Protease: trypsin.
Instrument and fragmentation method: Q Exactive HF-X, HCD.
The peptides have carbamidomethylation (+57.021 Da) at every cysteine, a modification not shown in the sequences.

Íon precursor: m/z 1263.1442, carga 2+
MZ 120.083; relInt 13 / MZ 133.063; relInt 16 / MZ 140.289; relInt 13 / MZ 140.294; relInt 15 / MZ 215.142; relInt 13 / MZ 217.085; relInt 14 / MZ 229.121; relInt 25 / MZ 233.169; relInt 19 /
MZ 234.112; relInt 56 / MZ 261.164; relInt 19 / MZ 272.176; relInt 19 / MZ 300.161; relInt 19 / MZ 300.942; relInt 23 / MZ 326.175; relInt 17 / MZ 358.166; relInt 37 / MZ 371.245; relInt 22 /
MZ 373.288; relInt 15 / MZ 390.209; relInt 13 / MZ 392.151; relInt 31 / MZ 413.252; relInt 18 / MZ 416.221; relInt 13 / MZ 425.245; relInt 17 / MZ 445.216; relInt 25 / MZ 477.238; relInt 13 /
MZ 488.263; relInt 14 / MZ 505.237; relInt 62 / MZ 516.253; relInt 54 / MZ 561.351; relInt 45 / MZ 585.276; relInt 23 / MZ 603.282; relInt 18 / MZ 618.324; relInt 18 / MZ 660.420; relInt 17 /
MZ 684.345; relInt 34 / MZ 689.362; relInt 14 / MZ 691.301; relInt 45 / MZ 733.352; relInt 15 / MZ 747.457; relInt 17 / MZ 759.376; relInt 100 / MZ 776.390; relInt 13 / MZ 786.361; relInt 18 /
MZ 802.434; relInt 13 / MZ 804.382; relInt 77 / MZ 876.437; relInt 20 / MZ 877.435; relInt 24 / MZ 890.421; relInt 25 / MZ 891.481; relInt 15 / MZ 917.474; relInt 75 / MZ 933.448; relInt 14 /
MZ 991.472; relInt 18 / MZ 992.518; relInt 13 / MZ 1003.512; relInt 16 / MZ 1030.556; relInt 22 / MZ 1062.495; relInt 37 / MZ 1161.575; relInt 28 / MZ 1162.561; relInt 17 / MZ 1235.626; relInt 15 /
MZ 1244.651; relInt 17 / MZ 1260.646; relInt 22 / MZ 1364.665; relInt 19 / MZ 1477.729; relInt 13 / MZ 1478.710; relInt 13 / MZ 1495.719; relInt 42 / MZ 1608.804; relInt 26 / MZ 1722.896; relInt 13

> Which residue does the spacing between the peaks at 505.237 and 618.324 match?
Taking the difference yields 113.087, in agreement with leucine or isoleucine (L/I), residue mass 113.084.

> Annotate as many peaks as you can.
120.08 F immonium, 133.06 y1, 217.09 y2-NH3, 229.12 b2, 234.11 y2, 300.16 int IDA, 358.17 b3, 390.21 int EFI, 392.15 int DEF, 416.22 y4-H2O, 477.24 a4, 505.24 b4, 618.32 b5, 733.35 b6, 776.39 a7, 804.38 b7, 891.48 y8, 917.47 b8, 1030.56 b9, 1235.63 y11, 1364.67 y12, 1477.73 y13-H2O, 1478.71 y13-NH3, 1495.72 y13, 1608.80 y14

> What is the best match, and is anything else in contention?
1) IDEFIDALIMEDQTSKLESLTN 99%

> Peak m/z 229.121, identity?
The identity of the m/z 229.121 peak is b2: the first 2 residues (ID), charge 1+.

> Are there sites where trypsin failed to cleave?
The sequence shows 1: after K16.